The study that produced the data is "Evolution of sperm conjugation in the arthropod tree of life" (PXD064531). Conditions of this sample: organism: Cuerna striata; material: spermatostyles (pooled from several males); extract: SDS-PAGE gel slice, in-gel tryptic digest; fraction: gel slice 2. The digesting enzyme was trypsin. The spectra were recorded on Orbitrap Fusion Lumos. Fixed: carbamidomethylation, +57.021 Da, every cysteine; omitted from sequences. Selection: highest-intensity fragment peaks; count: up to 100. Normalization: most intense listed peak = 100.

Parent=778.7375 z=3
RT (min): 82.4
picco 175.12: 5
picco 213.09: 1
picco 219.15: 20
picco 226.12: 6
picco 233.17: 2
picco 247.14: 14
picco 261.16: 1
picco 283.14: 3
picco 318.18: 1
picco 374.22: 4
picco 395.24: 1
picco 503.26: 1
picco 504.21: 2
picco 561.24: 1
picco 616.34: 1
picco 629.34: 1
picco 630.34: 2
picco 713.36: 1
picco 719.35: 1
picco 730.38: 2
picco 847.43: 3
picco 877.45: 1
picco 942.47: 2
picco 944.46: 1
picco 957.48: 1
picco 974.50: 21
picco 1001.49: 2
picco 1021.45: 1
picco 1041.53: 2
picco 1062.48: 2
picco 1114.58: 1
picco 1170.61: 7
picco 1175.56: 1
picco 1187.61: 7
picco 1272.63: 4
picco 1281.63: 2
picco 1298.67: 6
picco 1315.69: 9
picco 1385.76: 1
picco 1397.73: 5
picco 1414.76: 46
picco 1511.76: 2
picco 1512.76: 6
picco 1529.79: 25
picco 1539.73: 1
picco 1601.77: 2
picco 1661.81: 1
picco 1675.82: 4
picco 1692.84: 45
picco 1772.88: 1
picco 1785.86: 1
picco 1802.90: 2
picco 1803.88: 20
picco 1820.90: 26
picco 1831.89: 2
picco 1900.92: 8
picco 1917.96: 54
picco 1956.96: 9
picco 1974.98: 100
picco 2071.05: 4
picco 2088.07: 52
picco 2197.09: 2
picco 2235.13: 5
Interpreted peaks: 175.12 y1, 219.15 a2, 226.12 int PQ, 233.17 int FL-CO, 247.14 b2, 261.16 int FL, 283.14 int GPQ, 318.18 int FLG, 374.22 y3, 503.26 y4, 504.21 int PQYD, 616.34 y5, 713.36 y6-NH3, 730.38 y6, 877.45 y7, 957.48 y8-NH3, 974.50 y8, 1170.61 y10-NH3, 1298.67 y11-NH3, 1315.69 y11, 1397.73 y12-NH3, 1414.76 y12, 1511.76 y13-H2O, 1512.76 y13-NH3, 1529.79 y13, 1675.82 y14-NH3, 1692.84 y14, 1802.90 y15-H2O, 1803.88 y15-NH3, 1820.90 y15, 1900.92 y16-NH3, 1917.96 y16, 1956.96 y17-H2O, 1974.98 y17, 2071.05 b18-H2O, 2088.07 y18, 2235.13 y19
Candidate peptides:
* VFLGPQYDVQGRPFNLEQAR: 0.99
Modifications: none
Molecular formula: C106H160N30O30
Calculated monoisotopic mass: 2333.1917 Da
Precursor mass error: -0.4 ppm
Explained intensity: 92%
Bond coverage: 16 of 19
Order taken from the database: Q10-R12, Q18-A19